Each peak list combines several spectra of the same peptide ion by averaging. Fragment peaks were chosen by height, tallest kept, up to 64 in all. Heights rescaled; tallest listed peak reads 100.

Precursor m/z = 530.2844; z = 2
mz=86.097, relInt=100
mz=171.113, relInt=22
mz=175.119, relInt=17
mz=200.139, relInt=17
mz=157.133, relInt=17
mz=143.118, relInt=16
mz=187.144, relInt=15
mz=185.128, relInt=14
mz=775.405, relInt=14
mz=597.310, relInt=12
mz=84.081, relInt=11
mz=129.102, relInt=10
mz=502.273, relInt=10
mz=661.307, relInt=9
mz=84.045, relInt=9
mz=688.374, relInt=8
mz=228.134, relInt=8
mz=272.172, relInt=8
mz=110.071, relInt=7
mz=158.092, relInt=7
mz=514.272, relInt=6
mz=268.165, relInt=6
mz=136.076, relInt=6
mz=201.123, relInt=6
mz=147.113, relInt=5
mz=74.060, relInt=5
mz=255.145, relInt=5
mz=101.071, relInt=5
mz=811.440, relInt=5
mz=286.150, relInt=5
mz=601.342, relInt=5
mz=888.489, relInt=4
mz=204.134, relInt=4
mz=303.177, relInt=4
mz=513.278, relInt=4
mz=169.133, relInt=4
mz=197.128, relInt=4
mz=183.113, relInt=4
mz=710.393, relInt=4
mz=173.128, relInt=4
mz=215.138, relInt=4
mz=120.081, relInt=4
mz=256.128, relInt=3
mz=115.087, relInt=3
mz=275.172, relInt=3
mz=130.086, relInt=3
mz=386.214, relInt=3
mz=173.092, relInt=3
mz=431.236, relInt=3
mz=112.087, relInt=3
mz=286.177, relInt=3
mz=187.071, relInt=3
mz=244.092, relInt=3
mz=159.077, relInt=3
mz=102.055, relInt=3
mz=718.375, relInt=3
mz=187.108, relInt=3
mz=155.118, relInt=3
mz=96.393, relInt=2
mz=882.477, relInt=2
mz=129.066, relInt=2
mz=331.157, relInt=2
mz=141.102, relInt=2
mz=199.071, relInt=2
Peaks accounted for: immonium T 74.060, immonium Q-17 84.045, immonium L/I 86.097, immonium Q 101.071, immonium R-17 112.087, a2 157.133, y1-17 158.092, internal-AT 173.092, y1 175.119, b2 185.128, internal-TI-28 187.144, internal-TI-18 197.128, internal-TI 215.138, y2-17 255.145, b3-18 268.165, y2 272.172, b3 286.177, y5^2 331.157, y3 386.214, y4 514.272, y5-64 597.310, y5 661.307, y6-64 710.393, y7-64 811.440, y8-64 882.477
Best hit: IATIM[Oxidation]QNPR (confident)
Modifications: oxidation on M5 | Molecular formula: C44H78N14O14S | Matched intensity: 54% | Bonds covered: 7 of 8 | Species: Escherichia coli | Residues the ladder does not order: I1-A2

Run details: Sample origin: Escherichia coli. The spectra were recorded with HCD fragmentation.